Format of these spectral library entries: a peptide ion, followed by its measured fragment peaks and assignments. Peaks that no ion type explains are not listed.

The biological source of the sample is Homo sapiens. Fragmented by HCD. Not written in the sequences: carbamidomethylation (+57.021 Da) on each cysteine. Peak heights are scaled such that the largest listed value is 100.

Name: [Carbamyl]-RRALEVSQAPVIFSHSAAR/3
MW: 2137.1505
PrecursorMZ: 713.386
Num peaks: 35
110.071 22 imm. H
120.081 54 imm. F
169.133 25 int. PV-CO
175.119 18 y1
185.164 37 int. VI-CO
197.128 30 int. PV
201.123 11 int. EV-CO
213.160 40 int. VI
215.139 11 int. LE-CO
216.097 25 int. SQ
229.118 11 int. EV
243.134 15 int. LE
342.202 30 int. LEV
384.722 11 b6²⁺
419.232 11 b7-H2O²⁺
428.241 12 b7²⁺
444.738 13 y8²⁺
483.265 16 b8-H2O²⁺
492.269 14 b8²⁺
527.785 18 b9²⁺
541.282 18 y5
542.798 63 y10²⁺
578.323 14 y11²⁺
628.317 40 y6
669.367 36 b5
768.441 34 b6
775.382 67 y7
837.465 13 b7-H2O
855.476 16 b7
888.467 47 y8
983.528 27 b8
987.542 17 y9
1054.562 70 b9
1084.589 100 y10
1155.620 13 y11
Match probability: 90%

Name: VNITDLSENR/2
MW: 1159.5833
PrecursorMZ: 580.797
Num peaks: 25
173.128 3 int. LS-CO
175.119 21 y1
186.123 10 a2
187.144 5 int. IT-CO
197.092 17 b2-NH3
200.139 14 int. NI-CO
201.123 5 int. LS
214.118 100 b2
215.139 8 int. IT
228.134 5 int. NI
272.135 3 y2-NH3
289.161 13 y2
312.155 3 int. ITD-H2O
327.202 7 b3
330.164 4 int. ITD
411.223 6 b4-NH3
418.202 5 y3
505.235 26 y4
618.320 43 y5
733.346 46 y6
816.383 4 y7-H2O
834.394 94 y7
929.464 3 y8-H2O
947.478 44 y8
1061.521 12 y9
Match probability: 99%

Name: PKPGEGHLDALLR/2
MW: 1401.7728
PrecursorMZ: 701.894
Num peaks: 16
155.082 9 int. PG
175.119 27 y1
226.155 12 b2
284.125 5 int. PGE
288.202 6 y2
308.171 6 int. GHL
472.323 34 y4
580.314 7 y11-H2O²⁺
587.352 11 y5
589.321 100 y11²⁺
653.367 9 y12²⁺
837.497 11 y7
894.512 18 y8
1080.574 9 y10
1081.573 10 y10 M+1
1177.636 67 y11
Match probability: 99%

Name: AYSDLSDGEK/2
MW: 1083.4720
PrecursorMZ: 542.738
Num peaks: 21
129.101 9 y1-H2O
130.086 5 y1-NH3
136.074 95 imm. Y
147.112 8 y1
187.070 2 int. GE
201.122 1 int. LS
203.065 2 int. SD
207.111 100 a2
223.105 2 int. YS-CO
235.105 24 b2
251.100 2 int. YS
258.144 1 y2-H2O
316.146 1 y3-NH3
333.174 26 y3
389.130 2 int. SDGE
448.200 7 y4
498.213 1 y9-H2O²⁺
535.230 22 y5
648.314 25 y6
763.342 17 y7
850.370 69 y8
Match probability: 99%